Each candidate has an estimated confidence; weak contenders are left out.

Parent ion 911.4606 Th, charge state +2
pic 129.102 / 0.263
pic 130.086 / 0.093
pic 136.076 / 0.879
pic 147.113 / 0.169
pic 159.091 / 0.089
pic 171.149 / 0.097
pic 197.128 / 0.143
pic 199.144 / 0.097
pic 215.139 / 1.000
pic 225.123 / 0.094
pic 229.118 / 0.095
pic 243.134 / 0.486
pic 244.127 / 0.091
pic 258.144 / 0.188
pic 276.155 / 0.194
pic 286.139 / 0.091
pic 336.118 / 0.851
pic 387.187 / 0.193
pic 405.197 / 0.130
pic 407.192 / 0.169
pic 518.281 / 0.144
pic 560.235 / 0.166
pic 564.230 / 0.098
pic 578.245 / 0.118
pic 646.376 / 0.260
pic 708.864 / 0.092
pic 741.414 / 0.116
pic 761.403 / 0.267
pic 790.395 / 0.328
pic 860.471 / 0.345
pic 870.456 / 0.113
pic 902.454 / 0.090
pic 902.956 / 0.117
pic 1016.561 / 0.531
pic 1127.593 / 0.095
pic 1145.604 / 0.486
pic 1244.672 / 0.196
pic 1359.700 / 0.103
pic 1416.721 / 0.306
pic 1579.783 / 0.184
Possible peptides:
#1 EIYGDVEGVVDKIEEK (prob. 99%)
Modifications: none
Elemental formula: C80H128N18O30
Explained intensity: 92%
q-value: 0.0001
Precursor neutral mass: 1820.907 Da
Residues the ladder does not order: E1-I2, G8-V9
Ion assignments: 129.10 -> y1-H2O+; 130.09 -> y1-NH3+; 136.08 -> Imm-Y; 147.11 -> y1+; 171.15 -> internal-VV-CO; 199.14 -> internal-VV; 215.14 -> a2+; 225.12 -> b2-H2O+; 229.12 -> internal-VE; 243.13 -> b2+; 244.13 -> internal-DK; 258.14 -> y2-H2O+; 276.16 -> y2+; 286.14 -> internal-VEG; 336.12 -> internal-YGD; 387.19 -> y3-H2O+; 405.20 -> y3+; 518.28 -> y4+; 560.24 -> b5-H2O+; 578.25 -> b5+; 646.38 -> y5+; 708.86 -> y13++; 761.40 -> y6+; 790.40 -> y14++; 860.47 -> y7+; 902.45 -> parent-H2O++; 902.96 -> parent-H2O++ 13C; 1016.56 -> y9+; 1127.59 -> y10-H2O+; 1145.60 -> y10+; 1244.67 -> y11+; 1359.70 -> y12+; 1416.72 -> y13+; 1579.78 -> y14+

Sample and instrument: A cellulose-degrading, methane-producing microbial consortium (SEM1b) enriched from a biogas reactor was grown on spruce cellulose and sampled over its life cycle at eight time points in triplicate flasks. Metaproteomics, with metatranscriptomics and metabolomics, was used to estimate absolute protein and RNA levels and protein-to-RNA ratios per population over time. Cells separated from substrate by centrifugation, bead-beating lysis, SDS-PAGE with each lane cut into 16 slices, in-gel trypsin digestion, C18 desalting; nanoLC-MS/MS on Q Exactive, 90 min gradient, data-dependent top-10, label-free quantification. The sample: organism: SEM1b microbial consortium (Ruminiclostridium thermocellum, Coprothermobacter proteolyticus, Methanothermobacter thermautotrophicus and others); material: cells from culture; medium: spruce cellulose medium; time: 13 h. Proteins were proteolysed with trypsin. Mass spectrometer: Q Exactive. Fragmentation method: HCD.